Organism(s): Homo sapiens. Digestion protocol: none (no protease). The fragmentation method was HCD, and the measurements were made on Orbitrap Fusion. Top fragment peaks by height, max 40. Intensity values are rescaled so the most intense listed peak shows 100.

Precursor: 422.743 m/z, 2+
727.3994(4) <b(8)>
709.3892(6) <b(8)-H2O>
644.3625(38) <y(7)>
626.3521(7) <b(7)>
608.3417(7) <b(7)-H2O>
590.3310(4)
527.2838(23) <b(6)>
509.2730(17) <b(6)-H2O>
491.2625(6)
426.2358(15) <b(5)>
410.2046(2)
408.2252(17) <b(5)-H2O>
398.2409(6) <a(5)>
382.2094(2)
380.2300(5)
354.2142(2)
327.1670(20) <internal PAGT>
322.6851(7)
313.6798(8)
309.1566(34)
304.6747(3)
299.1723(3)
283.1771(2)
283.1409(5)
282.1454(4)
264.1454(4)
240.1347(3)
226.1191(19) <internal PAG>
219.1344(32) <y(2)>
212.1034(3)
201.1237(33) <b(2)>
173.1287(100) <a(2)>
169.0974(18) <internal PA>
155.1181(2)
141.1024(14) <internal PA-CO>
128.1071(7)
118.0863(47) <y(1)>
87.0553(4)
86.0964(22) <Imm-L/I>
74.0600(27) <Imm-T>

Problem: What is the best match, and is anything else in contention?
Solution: SIPAGTVTV (99%)

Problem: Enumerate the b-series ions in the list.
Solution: b2, b5, b6, b7 and b8.

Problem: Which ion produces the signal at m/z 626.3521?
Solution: m/z 626.3521: b(7), the first 7 residues (SIPAGTV), charge 1+.